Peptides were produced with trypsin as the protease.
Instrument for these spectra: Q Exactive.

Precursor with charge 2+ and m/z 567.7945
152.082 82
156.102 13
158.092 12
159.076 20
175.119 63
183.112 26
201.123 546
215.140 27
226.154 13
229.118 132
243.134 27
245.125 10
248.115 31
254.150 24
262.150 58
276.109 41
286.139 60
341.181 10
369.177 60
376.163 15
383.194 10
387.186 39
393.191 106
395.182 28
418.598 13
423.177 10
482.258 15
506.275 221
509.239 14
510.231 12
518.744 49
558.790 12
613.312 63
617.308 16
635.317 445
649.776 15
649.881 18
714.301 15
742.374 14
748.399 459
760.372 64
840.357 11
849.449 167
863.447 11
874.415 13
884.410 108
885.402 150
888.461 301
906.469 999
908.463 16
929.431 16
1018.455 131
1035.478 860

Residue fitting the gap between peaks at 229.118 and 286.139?
The observed gap, 57.021, agrees with the residue mass of glycine (G), 57.021.

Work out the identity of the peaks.
175.119 y1 +R, 262.150 y2 +S, 393.191 y3 +M, 506.275 y4 +L, 635.317 y5 +E, 748.399 y6 +L, 849.449 y7 +T, 906.469 y8 +G, 229.118 b2 +DL, 286.139 b3 +G, 387.186 b4 +T, 158.092 y1-17, 245.125 y2-17, 376.163 y3-17, 617.308 y5-18, 888.461 y8-18, 369.177 b4-18, 482.258 b5-18, 201.123 a2, 558.790 prec-18^2, 159.076 int(GT), 215.140 int(TL), 243.134 int(LE)

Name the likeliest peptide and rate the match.
DLGTLELMSR 99%

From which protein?
Synaptotagmin-12-like (LOC113043202, A0A6P6JEJ3, Carassius auratus), residues 109 to 118.

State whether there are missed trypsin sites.
None present.